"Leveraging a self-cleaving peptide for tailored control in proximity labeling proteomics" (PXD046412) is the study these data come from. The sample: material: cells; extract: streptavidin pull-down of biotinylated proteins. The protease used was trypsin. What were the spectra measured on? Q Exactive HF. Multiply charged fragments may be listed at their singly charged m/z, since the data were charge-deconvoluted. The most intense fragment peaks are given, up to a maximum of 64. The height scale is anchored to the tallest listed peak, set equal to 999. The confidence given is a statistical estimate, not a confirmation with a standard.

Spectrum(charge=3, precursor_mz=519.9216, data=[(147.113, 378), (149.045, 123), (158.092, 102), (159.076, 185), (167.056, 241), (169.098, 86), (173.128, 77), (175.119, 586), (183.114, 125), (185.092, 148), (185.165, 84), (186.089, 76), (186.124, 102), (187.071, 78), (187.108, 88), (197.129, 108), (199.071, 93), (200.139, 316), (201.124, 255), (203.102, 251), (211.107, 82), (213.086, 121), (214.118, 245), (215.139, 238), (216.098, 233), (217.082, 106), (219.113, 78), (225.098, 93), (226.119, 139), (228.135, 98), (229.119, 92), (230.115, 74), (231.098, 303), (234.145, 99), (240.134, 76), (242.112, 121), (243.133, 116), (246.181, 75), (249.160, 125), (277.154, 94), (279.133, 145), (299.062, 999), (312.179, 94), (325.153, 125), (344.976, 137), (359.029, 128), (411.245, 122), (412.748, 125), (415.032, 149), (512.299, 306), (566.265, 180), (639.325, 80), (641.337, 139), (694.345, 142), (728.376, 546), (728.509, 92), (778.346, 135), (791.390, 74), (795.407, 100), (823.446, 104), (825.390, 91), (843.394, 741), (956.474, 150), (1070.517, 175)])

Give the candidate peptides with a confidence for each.
GTTEVNIDSETVHR (prob. 0.99)

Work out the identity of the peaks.
y1 +R 175.119, y2 +H 312.179, y3 +V 411.245, y4 +T 512.299, y5 +E 641.337, y6 +S 728.376, y7 +D 843.394, y8 +I 956.474, y9 +N 1070.517, b2 +GT 159.076, y1-NH3 158.092, y7-H2O 825.390, b3-H2O 242.112

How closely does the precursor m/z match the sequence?
Calculation gives m/z 519.9216, hence an error of -0.1 ppm.

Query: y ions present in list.
y1, y2, y3, y4, y5, y6, y7, y8 and y9.